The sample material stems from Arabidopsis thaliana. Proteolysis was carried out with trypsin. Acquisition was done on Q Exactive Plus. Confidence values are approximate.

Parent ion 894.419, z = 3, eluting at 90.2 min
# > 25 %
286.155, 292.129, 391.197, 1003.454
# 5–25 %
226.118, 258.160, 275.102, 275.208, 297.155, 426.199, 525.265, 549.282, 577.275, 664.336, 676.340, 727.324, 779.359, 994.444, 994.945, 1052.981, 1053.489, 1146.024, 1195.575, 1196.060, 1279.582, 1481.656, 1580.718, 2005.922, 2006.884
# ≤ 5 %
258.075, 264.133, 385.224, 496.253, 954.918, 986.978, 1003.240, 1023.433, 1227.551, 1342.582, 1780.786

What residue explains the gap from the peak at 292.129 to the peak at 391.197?
The two peaks differ by 99.068; this matches valine (V), residue mass 99.068.

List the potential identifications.
YQVWVPQAEVSDKQEDDEMEKK
Estimated confidence: 0.99

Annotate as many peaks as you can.
y2 +KK	275.208
y5 +EME	664.336
y6 +D	779.359
y8 +ED	1023.433
y10 +KQ	1279.582
y12 +SD	1481.656
y13 +V	1580.718
y15 +AE	1780.786
y16++ +Q	954.918
y17 +P	2005.922
y17++	1003.454
y18++ +V	1052.981
y19++ +W	1146.024
y20++ +V	1195.575
b2 +YQ	292.129
b3 +V	391.197
b4 +W	577.275
b5 +V	676.340
y17-H2O++	994.444
y17-NH3++	994.945
b2-NH3	275.102
a2	264.133
a4	549.282
PQ internal	226.118
VW-CO internal	258.160
VW internal	286.155
PQA internal	297.155
VWV internal	385.224
PQAE internal	426.199
PQAEV internal	525.265
y18++ isotope	1053.489

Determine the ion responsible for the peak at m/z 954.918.
The peak at m/z 954.918 belongs to y16++, i.e. the last 16 residues (QAEVSDKQEDDEMEKK), charge 2+.

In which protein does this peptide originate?
Protein REDUCED CHLOROPLAST COVERAGE 1 (REC1, F4HS99), residues 1414 to 1435 (shared; other genes: 4).